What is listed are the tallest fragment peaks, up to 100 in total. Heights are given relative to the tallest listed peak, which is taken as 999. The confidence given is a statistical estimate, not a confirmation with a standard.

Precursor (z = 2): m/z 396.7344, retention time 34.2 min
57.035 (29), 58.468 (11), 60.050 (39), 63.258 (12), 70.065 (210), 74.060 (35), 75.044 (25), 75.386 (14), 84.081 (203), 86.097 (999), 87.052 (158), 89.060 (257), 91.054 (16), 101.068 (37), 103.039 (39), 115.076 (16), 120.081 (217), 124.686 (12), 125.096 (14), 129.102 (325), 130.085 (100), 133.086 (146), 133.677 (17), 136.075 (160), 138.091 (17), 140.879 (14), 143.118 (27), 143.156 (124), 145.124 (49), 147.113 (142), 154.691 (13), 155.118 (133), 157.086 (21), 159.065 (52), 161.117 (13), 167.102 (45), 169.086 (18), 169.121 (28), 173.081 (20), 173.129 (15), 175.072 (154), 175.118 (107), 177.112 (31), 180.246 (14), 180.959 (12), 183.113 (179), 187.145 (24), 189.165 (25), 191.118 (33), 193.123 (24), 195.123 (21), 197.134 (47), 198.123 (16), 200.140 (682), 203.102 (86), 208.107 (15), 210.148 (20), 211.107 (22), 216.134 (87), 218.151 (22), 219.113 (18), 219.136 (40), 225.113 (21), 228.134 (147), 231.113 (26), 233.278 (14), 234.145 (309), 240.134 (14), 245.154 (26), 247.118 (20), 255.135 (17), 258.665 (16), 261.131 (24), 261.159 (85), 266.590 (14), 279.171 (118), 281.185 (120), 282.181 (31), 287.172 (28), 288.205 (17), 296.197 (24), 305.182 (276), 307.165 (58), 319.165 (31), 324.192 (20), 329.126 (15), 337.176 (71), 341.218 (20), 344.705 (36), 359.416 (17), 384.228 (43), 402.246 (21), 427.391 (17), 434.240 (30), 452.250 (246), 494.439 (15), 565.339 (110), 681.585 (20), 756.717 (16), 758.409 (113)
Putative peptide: NLIFASK (very strong)
Formula: C37H61N9O10 | Calculated monoisotopic mass: 791.4541 Da | Explained intensity: 53% | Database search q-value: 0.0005 | Protein match: Chlorophyll a-b binding protein, chloroplastic (LOC112283685, A0A2K1KGQ2)
Ion assignments:
imm. K-NH3	84.081
imm. L/I	86.097
imm. F	120.081
y1-H2O	129.102
y1-NH3	130.085
y1	147.113
int. FA-CO	191.118
a2	200.140
b2-NH3	211.107
y2-H2O	216.134
int. FA	219.113
b2	228.134
y2	234.145
int. IF	261.159
y3-H2O	287.172
y3	305.182
b3-NH3	324.192
b3	341.218
y4-H2O	434.240
y4	452.250
y5	565.339

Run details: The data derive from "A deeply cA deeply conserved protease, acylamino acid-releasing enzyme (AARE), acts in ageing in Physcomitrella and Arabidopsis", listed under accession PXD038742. Recorded for this sample: organism: Physcomitrella patens. Protease used: trypsin. Source instrument: Q Exactive.